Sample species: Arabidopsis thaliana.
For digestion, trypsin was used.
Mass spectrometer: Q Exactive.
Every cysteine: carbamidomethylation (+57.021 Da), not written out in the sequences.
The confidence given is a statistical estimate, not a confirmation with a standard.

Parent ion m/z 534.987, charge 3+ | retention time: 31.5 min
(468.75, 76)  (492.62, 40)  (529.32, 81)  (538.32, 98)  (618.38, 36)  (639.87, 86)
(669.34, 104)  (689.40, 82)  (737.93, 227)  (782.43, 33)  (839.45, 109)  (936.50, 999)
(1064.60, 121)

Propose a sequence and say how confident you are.
KPVTLKPGIMSYLR, very strong

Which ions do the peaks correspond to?
669.34  y5
782.43  y6
839.45  y7
936.50  y8
468.75  y8^2+
1064.60  y9
639.87  y11^2+
689.40  y12^2+
737.93  y13^2+
529.32  p-17^3+

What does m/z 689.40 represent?
The ion y12^2+ accounts for m/z 689.40: the last 12 residues (VTLKPGIMSYLR), charge 2+.

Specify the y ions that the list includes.
y5, y6, y7, y8, y9, y11, y12 and y13.

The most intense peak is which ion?
mz=936.50; ion=y8; description=the last 8 residues (PGIMSYLR), charge 1+

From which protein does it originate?
Photosynthetic NDH subunit of subcomplex B 2, chloroplastic (PNSB2, Q94AQ8), residues 173 to 186; number of other genes with the same peptide: 2.